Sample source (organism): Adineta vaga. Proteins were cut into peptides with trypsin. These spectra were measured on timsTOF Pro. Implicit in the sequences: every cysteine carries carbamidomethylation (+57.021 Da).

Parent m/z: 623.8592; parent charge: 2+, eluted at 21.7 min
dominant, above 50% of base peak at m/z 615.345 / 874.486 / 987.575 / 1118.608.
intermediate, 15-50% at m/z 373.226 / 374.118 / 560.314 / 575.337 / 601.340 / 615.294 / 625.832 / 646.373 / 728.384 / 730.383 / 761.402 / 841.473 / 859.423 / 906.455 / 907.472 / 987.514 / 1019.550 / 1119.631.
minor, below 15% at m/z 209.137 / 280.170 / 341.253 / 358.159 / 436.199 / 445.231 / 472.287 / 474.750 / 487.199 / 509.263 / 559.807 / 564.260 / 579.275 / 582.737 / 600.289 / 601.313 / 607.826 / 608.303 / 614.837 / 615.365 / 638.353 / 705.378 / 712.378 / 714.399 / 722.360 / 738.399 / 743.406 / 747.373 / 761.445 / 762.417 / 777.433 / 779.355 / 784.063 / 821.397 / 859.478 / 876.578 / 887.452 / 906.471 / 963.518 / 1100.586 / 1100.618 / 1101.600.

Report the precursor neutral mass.
1245.704 Da, from (m/z − 1.00728) × 2.

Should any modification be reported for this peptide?
None to report.

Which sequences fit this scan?
KMIIDEEKIK (99%)

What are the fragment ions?
- 358.159: internal IDE
- 373.226: b3
- 374.118: internal DEE
- 487.199: internal IDEE
- 559.807: y9++
- 601.340: b5
- 615.345: p-NH3++
- 646.373: y5
- 712.378: b6-H2O
- 730.383: b6
- 761.402: y6
- 859.423: b7
- 874.486: y7
- 987.514: b8
- 987.575: y8
- 1100.618: b9
- 1101.600: y9-NH3
- 1118.608: y9

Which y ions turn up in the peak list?
y5, y6, y7, y8 and y9.

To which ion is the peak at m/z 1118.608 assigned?
Assignment for m/z 1118.608: y9, i.e. the last 9 residues (MIIDEEKIK), charge 1+.

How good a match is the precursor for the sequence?
The m/z should be 623.8574 in theory, so the error is +2.9 ppm.